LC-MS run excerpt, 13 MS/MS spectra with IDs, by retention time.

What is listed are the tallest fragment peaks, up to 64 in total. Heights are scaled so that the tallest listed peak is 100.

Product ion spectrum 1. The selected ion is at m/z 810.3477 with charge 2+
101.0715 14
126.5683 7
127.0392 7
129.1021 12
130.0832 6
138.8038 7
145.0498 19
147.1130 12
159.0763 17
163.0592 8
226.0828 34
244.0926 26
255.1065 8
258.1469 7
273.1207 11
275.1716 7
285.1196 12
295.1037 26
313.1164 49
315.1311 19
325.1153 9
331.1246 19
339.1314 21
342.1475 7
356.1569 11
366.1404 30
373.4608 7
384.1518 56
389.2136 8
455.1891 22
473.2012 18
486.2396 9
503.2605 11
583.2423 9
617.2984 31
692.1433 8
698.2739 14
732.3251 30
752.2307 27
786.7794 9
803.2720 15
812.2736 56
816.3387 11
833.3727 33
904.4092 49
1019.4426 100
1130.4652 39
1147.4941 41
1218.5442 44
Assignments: {"1019.44": "y9", "384.15": "b4-H2O", "313.12": "b3-H2O", "904.41": "y8", "1218.54": "y11", "1147.49": "y10", "1130.47": "y10-NH3", "226.08": "b2-H2O", "833.37": "y7", "617.30": "y5", "732.33": "y6", "244.09": "b2", "455.19": "b5-H2O", "315.13": "AQD internal", "331.12": "b3", "473.20": "b5", "159.08": "SA internal", "698.27": "b7-H2O", "101.07": "immonium Q", "147.11": "y1", "129.10": "y1-H2O", "503.26": "y4", "816.34": "y7-NH3", "273.12": "NSA internal", "583.24": "b6-H2O", "389.21": "y3", "255.11": "NSA-H2O internal", "275.17": "y2", "258.15": "y2-NH3"}
Proposed sequence: ENSAAQDATDNNNQK [99%]
Calculated monoisotopic mass: 1618.6819 Da | Bonds covered: 13 of 14 | Protein: Tudor domain-containing protein 3 (TDRD3, Q5ZMS6) | Taxon: Gallus gallus

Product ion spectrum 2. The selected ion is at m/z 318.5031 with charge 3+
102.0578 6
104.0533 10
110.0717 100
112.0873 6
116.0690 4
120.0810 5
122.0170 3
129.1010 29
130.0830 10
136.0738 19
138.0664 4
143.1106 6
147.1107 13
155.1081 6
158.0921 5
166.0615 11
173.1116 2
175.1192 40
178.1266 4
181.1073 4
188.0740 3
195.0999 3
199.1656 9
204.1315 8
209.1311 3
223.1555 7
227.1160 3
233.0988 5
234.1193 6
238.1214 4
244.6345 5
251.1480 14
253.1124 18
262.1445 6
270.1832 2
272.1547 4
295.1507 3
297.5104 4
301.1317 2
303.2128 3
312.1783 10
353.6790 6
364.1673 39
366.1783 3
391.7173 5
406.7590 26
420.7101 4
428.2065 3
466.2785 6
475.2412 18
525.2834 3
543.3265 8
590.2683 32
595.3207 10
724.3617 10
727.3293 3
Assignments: {"110.07": "immonium H", "175.12": "y1", "364.17": "y5++", "590.27": "y4", "136.07": "immonium Y", "475.24": "y3", "251.15": "LH internal", "312.18": "y2", "223.16": "LH-CO internal", "112.09": "immonium R-NH3", "158.09": "y1-NH3", "420.71": "y6++", "238.12": "y3++", "366.18": "LHD internal", "295.15": "y2-NH3", "727.33": "y5", "301.13": "YH internal"}
Proposed sequence: LLHDYHR [99%]
Calculated monoisotopic mass: 952.4879 Da | Bonds covered: 6 of 6

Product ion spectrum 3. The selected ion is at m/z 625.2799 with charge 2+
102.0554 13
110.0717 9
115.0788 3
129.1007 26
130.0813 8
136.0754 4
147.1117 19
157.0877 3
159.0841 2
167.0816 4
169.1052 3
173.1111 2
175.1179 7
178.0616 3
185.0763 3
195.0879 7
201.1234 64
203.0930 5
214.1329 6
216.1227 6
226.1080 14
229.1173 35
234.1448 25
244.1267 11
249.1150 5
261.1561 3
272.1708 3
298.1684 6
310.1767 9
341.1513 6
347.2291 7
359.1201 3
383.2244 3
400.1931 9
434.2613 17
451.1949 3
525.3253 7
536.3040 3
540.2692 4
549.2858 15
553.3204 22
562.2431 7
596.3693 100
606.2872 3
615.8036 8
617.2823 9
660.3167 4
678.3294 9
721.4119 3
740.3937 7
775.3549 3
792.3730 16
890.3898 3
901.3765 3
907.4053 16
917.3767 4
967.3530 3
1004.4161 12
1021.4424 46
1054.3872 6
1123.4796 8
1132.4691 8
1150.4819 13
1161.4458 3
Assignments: {"201.12": "a2", "1021.44": "y9", "229.12": "b2", "129.10": "y1-H2O", "234.14": "y2", "147.11": "y1", "434.26": "y4", "792.37": "y7", "907.41": "y8", "549.29": "y5", "1150.48": "y10", "102.06": "immonium E", "1004.42": "y9-NH3", "678.33": "y6", "1132.47": "y10-H2O", "347.23": "y3", "660.32": "y6-H2O", "359.12": "END internal", "775.35": "y7-NH3"}
Proposed sequence: VENDNEDSLSK [99%]
Calculated monoisotopic mass: 1248.5470 Da | Bonds covered: 10 of 10

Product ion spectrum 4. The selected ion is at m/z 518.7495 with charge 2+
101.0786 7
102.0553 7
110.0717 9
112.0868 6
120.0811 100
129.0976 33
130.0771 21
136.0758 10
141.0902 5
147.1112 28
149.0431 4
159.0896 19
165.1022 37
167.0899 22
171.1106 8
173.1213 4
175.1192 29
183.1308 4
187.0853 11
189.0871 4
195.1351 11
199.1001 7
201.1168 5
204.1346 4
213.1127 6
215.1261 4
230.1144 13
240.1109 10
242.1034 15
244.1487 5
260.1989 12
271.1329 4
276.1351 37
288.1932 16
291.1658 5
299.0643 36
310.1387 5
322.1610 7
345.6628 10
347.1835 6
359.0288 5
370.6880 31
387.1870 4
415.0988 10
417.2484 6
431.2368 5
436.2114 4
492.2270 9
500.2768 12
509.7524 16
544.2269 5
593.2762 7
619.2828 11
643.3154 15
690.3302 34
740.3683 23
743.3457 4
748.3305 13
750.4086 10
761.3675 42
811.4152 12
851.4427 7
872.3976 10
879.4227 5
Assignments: {"120.08": "immonium F", "761.37": "y7", "276.14": "b2", "690.33": "y6", "147.11": "y1", "509.75": "precursor-H2O++", "345.66": "y6++", "872.40": "y8-NH3", "492.23": "y4", "593.28": "y5", "102.06": "immonium E", "544.23": "PTSEE internal", "743.35": "b7-H2O", "387.19": "y3-H2O", "436.21": "y8-H2O++"}
Proposed sequence: FQAPTSEEK [98%]
Calculated monoisotopic mass: 1035.4873 Da | Bonds covered: 5 of 8 | Protein: Pleckstrin homology domain containing O2 (PLEKHO2, A0A8V0ZAA0) | Taxon: Gallus gallus

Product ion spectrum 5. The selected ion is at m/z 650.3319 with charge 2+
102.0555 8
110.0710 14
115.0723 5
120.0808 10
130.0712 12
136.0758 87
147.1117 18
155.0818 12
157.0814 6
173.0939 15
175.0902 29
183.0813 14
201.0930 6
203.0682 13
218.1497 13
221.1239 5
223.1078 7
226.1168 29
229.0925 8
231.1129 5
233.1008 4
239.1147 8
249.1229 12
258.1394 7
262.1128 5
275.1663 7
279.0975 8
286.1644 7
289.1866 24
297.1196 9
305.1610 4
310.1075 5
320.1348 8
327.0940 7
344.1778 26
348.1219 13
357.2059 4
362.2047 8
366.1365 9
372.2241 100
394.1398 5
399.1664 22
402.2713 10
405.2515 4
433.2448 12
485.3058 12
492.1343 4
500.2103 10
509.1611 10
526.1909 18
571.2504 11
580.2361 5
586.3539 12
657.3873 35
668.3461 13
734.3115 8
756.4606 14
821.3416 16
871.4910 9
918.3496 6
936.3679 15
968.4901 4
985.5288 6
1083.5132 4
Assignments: {"372.22": "y3", "657.39": "y6", "147.11": "y1", "526.19": "b5-H2O", "173.09": "a2", "756.46": "y7", "485.31": "y4", "586.35": "y5", "297.12": "b3-H2O", "871.49": "y8", "102.06": "a1", "275.17": "y2", "985.53": "y9", "968.49": "y9-NH3"}
Proposed sequence: EANNDVATLPQK [99%]
Calculated monoisotopic mass: 1298.6466 Da | Bonds covered: 9 of 11

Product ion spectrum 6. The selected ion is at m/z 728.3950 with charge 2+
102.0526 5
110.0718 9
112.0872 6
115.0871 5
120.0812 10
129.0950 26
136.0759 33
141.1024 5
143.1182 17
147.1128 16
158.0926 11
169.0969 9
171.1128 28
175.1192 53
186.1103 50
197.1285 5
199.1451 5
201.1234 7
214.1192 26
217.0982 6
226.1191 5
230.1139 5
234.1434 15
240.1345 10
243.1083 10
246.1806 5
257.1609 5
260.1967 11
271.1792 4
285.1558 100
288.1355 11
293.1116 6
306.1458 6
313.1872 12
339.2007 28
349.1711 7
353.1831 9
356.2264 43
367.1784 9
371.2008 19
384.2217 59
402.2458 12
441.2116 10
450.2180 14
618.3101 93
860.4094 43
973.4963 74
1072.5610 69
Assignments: {"285.16": "b3", "618.31": "y6", "973.50": "y9", "1072.56": "y10", "384.22": "b4", "356.23": "a4", "860.41": "y8", "171.11": "b2", "214.12": "NV internal", "143.12": "a2", "147.11": "y1", "234.14": "y2", "450.22": "y4", "313.19": "NVV internal", "243.11": "NQ internal", "169.10": "PA internal", "349.17": "y3", "141.10": "PA-CO internal", "257.16": "a3", "226.12": "QP internal", "199.15": "VV internal"}
Proposed sequence: VANVVINQPATDSK [99%]
Calculated monoisotopic mass: 1454.7729 Da | Bonds covered: 10 of 13 | Protein: B-TFIID TATA-box binding protein associated factor 1 (BTAF1, A0A1D5P1T4) | Taxon: Gallus gallus

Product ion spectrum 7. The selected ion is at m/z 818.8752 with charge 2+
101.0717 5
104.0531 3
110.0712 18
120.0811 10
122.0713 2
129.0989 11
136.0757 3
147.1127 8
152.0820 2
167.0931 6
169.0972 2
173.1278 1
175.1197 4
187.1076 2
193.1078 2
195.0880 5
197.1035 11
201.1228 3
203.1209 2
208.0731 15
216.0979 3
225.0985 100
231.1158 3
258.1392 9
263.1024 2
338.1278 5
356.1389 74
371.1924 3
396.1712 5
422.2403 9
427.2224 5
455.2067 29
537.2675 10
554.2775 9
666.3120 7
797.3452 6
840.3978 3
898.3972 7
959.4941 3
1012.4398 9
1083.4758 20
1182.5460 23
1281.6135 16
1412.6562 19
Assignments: {"225.10": "b2", "356.14": "b3", "455.21": "b4", "1182.55": "y10", "1083.48": "y9", "1412.66": "y12", "110.07": "immonium H", "1281.61": "y11", "197.10": "a2", "120.08": "immonium F", "537.27": "y4", "554.28": "b5", "422.24": "y3", "1012.44": "y8", "147.11": "y1", "898.40": "y7", "666.31": "y5", "797.35": "y6", "338.13": "b3-H2O", "101.07": "immonium Q", "840.40": "b8", "104.05": "immonium M", "216.10": "NT internal", "231.12": "MV internal", "203.12": "MV-CO internal", "263.10": "DF internal"}
Proposed sequence: SHMVVANTMEDFQK [99%]
Calculated monoisotopic mass: 1635.7385 Da | Bonds covered: 11 of 13

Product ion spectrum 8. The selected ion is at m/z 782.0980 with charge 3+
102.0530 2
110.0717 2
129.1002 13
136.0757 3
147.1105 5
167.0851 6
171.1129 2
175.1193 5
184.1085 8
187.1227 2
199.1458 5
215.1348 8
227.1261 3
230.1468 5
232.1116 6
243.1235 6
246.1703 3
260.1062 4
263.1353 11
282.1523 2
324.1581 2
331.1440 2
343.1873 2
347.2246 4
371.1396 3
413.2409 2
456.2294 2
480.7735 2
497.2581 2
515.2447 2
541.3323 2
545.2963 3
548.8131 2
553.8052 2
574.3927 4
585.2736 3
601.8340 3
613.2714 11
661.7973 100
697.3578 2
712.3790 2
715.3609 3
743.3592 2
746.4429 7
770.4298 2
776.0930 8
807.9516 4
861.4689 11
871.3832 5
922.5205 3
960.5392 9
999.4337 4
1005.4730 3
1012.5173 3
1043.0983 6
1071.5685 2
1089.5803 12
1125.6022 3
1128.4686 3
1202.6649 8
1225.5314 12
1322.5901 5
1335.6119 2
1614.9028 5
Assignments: {"1089.58": "y10", "861.47": "y8", "960.54": "y9", "776.09": "precursor-H2O+++", "1202.66": "y11", "746.44": "y7", "1043.10": "y20++", "232.11": "a2", "1614.90": "y15", "147.11": "y1", "260.11": "b2", "347.22": "y3", "574.39": "y5", "807.95": "y15++", "1012.52": "b10-NH3", "1125.60": "b11-NH3", "922.52": "y17++", "545.30": "y10++", "585.27": "b6-NH3", "601.83": "y11++", "371.14": "b4-NH3", "1071.57": "y10-H2O", "331.14": "b3", "480.77": "y9++", "712.38": "b7-H2O", "413.24": "PTTI internal"}
Proposed sequence: QMAGLTKPTTIIEVDGDKVTVK [99%]
Calculated monoisotopic mass: 2343.2719 Da | Bonds covered: 12 of 21 | Protein: Fatty acid binding protein 3 (FABP3, A0A8V0YHR7) | Taxon: Gallus gallus

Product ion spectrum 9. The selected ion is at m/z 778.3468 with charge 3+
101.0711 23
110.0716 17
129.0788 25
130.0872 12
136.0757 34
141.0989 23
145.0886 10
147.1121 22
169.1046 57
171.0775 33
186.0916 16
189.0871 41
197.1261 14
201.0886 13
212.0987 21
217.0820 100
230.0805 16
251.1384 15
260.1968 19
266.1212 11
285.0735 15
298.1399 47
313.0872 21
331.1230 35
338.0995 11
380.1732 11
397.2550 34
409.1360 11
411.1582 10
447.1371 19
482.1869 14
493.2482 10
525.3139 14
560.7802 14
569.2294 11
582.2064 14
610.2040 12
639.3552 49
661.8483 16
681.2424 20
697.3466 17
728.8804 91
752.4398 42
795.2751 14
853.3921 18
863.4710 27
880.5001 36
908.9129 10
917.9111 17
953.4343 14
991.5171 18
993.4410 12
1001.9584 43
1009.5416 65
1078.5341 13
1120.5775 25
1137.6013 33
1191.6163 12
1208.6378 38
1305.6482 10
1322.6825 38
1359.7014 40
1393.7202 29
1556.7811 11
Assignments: {"217.08": "b2", "1009.54": "y8", "639.36": "y5", "298.14": "PAE internal", "1001.96": "y17++", "752.44": "y6", "189.09": "a2", "1322.68": "y11", "1208.64": "y10", "880.50": "y7", "331.12": "b3", "397.26": "y3", "136.08": "immonium Y", "1137.60": "y9", "1393.72": "y12", "863.47": "y7-NH3", "1120.58": "y9-NH3", "101.07": "immonium Q", "147.11": "y1", "260.20": "y2", "447.14": "PAEC(+45.99) internal", "853.39": "y14++", "110.07": "immonium H", "917.91": "y15++", "661.85": "y11++", "953.43": "y16++", "482.19": "b5-NH3", "525.31": "y4", "201.09": "AE internal", "1191.62": "y10-NH3", "610.20": "PAEC(+45.99)Y internal", "993.44": "y17-NH3++", "130.09": "y1-NH3", "1556.78": "y13", "493.25": "LNQH internal", "1305.65": "y11-NH3", "908.91": "y15-H2O++"}
Proposed sequence: TDNPAEC(+45.99)YANAQEQLNQHIK [99%]
Calculated monoisotopic mass: 2332.0212 Da | Bonds covered: 18 of 19 | Protein: Albumin (ALB, P19121) | Taxon: Gallus gallus

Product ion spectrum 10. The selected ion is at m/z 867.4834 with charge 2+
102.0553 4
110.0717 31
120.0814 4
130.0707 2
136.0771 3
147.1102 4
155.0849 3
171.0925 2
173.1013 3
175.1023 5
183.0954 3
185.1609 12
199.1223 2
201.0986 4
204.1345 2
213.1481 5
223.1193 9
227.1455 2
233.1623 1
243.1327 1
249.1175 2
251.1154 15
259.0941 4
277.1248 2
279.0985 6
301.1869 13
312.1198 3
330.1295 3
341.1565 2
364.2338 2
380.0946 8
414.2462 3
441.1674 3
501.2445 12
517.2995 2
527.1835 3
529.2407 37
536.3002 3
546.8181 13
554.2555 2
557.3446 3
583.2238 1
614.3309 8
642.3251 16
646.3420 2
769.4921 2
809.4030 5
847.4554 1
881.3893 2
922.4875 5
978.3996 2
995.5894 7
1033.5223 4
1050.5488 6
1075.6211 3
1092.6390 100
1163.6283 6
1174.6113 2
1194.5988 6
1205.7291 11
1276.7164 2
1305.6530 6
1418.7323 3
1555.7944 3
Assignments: {"1092.64": "y10", "529.24": "b4", "110.07": "immonium H", "642.33": "b5", "546.82": "y10++", "501.24": "a4", "1205.73": "y11", "614.33": "a5", "995.59": "y9", "279.10": "b2", "102.06": "immonium E", "1075.62": "y10-NH3", "136.08": "immonium Y", "557.34": "y5", "769.49": "y7", "364.23": "LHL internal", "243.13": "EI internal"}
Proposed sequence: DYLHLPPEIVPATLR [90%]
Calculated monoisotopic mass: 1732.9512 Da | Bonds covered: 6 of 14 | Protein: Ribosomal protein S10 (RPS10, E1C4N0) | Taxon: Gallus gallus
Probably co-isolated: VISTTTNSIQHIVETEESLETLR (3+, m/z 867.45): y7 847.46, y11 1305.65, y12 1418.73, y13 1555.79

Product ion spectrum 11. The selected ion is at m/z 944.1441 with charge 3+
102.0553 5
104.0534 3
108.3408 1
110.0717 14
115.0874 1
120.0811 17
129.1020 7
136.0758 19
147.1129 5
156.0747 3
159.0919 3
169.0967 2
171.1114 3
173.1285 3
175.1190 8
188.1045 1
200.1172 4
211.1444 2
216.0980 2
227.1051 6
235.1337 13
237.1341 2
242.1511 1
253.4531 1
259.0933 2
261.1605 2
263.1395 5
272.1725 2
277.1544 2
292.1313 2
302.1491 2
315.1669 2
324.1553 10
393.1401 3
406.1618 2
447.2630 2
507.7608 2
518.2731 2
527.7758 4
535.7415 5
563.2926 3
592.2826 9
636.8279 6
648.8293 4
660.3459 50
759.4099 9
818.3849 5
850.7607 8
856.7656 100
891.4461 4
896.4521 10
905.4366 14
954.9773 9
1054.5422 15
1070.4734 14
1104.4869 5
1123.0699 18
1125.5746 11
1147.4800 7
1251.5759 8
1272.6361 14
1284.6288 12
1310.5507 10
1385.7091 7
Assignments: {"856.77": "y24+++", "660.35": "y6", "136.08": "immonium Y", "1123.07": "y21++", "120.08": "immonium F", "1054.54": "y10", "110.07": "immonium H", "1272.64": "y12", "1284.63": "y24++", "1125.57": "y11", "324.16": "PPE internal", "759.41": "y7", "175.12": "y1", "1385.71": "y13", "636.83": "y12++", "263.14": "b2", "102.06": "immonium E", "527.78": "y10++", "563.29": "y5", "315.17": "SLN internal"}
Proposed sequence: YVPPEPGDYSLNILFAGTHVPGSPFR [90%]
Calculated monoisotopic mass: 2829.4126 Da | Bonds covered: 10 of 25 | Protein: CgABP260 (Q90WF0) | Taxon: Gallus gallus

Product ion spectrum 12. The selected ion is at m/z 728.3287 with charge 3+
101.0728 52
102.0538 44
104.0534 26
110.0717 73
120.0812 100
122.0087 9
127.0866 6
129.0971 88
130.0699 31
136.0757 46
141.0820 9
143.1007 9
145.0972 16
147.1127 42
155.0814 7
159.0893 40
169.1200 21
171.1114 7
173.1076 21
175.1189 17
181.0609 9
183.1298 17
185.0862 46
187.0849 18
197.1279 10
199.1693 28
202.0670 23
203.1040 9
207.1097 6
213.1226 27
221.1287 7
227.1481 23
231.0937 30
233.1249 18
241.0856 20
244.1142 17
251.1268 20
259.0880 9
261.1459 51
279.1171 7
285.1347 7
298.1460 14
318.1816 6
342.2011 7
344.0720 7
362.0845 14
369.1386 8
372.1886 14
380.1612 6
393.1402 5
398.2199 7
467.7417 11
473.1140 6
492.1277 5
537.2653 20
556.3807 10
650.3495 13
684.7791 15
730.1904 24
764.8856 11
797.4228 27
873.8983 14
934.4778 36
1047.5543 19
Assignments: {"120.08": "immonium F", "110.07": "immonium H", "101.07": "a1", "102.05": "immonium E", "147.11": "y1", "934.48": "y7", "797.42": "y6", "537.27": "y4", "1047.55": "y8", "684.78": "b11-H2O++", "362.08": "b3-NH3", "372.19": "y3-H2O", "650.35": "y5", "764.89": "y12-H2O++", "467.74": "y7++", "398.22": "LHF internal"}
Proposed sequence: QC(+45.99)TEEEQELLHFLFENK [90%]
Calculated monoisotopic mass: 2181.9711 Da | Bonds covered: 6 of 16 | Protein: Cell division cycle 16 (CDC16, A0A8V0YG13) | Taxon: Gallus gallus

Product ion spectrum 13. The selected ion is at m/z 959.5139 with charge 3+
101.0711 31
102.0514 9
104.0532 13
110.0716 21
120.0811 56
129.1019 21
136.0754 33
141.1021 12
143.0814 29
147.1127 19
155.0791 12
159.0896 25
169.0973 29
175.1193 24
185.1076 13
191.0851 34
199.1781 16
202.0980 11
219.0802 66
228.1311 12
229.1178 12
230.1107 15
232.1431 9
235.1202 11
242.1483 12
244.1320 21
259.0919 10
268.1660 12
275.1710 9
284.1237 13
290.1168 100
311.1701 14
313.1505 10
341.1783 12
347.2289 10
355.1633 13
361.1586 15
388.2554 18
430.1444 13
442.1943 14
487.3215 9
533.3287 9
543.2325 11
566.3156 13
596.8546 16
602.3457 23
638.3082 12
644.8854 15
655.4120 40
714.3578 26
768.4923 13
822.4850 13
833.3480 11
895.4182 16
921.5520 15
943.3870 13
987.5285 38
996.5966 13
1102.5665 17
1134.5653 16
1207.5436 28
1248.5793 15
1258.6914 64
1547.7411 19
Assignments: {"290.12": "b3", "219.08": "b2", "1258.69": "y24++", "655.41": "y6", "191.09": "a2", "136.08": "immonium Y", "101.07": "immonium Q", "129.10": "y1-H2O", "110.07": "immonium H", "147.11": "y1", "388.26": "y3", "1102.57": "b22-H2O++", "361.16": "b4", "311.17": "AAPA internal", "442.19": "PADAS internal", "996.60": "y9", "355.16": "APAD internal", "104.05": "immonium M", "768.49": "y7", "284.12": "PAD internal", "268.17": "PAV internal", "275.17": "y2", "487.32": "y4"}
Proposed sequence: SMAAPADASPVPHYVISSVLDLPAVLQK [90%]
Calculated monoisotopic mass: 2875.5154 Da | Bonds covered: 10 of 27

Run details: This sample is of Gallus gallus origin. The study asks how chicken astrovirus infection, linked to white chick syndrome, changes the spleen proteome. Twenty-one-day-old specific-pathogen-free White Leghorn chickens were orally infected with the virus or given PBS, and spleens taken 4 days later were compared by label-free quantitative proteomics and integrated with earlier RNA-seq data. The sample: strain: specific-pathogen-free White Leghorn; material: spleen; time: 4 days post-infection. The sample was digested using trypsin. Acquisition was done on Q Exactive.